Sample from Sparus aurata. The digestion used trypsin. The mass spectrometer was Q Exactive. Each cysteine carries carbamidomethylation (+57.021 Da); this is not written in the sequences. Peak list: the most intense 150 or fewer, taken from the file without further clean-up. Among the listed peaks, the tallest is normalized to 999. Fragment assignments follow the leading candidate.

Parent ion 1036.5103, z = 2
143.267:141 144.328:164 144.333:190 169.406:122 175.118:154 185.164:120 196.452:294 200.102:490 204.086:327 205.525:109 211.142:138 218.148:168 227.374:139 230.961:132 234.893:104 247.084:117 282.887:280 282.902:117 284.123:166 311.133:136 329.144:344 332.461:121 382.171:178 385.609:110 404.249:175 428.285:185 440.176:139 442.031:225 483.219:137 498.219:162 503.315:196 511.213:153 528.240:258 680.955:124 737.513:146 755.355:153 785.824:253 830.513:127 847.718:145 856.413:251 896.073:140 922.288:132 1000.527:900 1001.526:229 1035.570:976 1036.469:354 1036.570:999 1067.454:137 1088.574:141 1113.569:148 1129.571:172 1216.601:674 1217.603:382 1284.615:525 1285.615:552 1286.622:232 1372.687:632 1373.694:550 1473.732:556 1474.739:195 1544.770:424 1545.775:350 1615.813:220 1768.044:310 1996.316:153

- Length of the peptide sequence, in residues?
  Length: 21 residues.

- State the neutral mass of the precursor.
  The m/z less the proton mass (1.00728), all multiplied by 2, is 2071.006 Da.

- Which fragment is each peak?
  404.25 [y(4)+], 503.32 [y(5)+], 1000.53 [y(10)+], 1129.57 [y(11)+], 1216.60 [y(12)+], 1372.69 [y(14)+], 1473.73 [y(15)+], 1544.77 [y(16)+], 1615.81 [y(17)+], 200.10 [b(2)+], 329.14 [b(3)+], 528.24 [b(5)+], 856.41 [b(9)+], 311.13 [b(3)-H2O+], 440.18 [b(4)-NH3+], 511.21 [b(5)-NH3+], 284.12 [internal PAD], 498.22 [internal PADVD], 1001.53 [y(10)+ isotope], 1217.60 [y(12)+ isotope], 1373.69 [y(14)+ isotope], 1474.74 [y(15)+ isotope], 1545.78 [y(16)+ isotope]

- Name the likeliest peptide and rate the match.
  AQEQAATGVSEPADVDVSAVK
Probability: 99%

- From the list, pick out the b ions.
  b2, b3, b5 and b9.

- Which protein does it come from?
  Large ribosomal subunit protein bL9m (mrpl9, A0A671W1T4), residues 233 to 253.